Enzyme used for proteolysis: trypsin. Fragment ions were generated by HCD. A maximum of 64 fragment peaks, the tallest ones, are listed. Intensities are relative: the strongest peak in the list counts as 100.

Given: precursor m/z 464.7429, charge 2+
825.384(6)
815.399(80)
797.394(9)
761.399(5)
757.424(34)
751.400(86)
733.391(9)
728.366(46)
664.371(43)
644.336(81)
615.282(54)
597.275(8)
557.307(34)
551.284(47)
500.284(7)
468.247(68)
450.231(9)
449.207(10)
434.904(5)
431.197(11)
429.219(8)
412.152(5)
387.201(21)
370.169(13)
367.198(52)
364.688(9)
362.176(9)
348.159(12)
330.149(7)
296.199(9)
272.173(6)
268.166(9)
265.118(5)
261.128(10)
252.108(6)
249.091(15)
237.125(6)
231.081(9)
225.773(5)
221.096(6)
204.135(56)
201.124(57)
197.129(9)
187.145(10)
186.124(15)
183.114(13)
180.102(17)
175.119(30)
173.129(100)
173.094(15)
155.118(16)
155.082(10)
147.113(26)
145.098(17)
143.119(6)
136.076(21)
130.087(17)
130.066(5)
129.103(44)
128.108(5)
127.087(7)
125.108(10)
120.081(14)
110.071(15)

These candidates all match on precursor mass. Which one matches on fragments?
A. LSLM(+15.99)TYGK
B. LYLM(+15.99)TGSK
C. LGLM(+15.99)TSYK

Best fit: A
Matched b and y ions by option: 9 for A, 2 for B and 2 for C.

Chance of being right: 0.99
Annotated peaks: 129.10 [y1-H2O+]; 130.09 [y1-NH3+]; 136.08 [immonium Y]; 147.11 [y1+]; 173.13 [a2+]; 183.11 [b2-H2O+]; 186.12 [y2-H2O+]; 201.12 [b2+]; 204.14 [y2+]; 221.10 [internal M(+15.99)T-CO]; 231.08 [internal M(+15.99)T-H2O]; 237.13 [internal TY-CO]; 249.09 [internal M(+15.99)T]; 261.13 [internal LM(+15.99)]; 265.12 [internal TY]; 296.20 [b3-H2O+]; 330.15 [internal SLM(+15.99)-H2O]; 348.16 [internal SLM(+15.99)]; 362.18 [internal LM(+15.99)T]; 364.69 [y6++]; 367.20 [y3+]; 412.15 [internal M(+15.99)TY]; 449.21 [internal SLM(+15.99)T]; 450.23 [y4-H2O+]; 468.25 [y4+]; 551.28 [y5-CH4SO+]; 597.28 [y5-H2O+]; 615.28 [y5+]; 664.37 [y6-CH4SO+]; 728.37 [y6+]; 751.40 [y7-CH4SO+]; 797.39 [y7-H2O+]; 815.40 [y7+]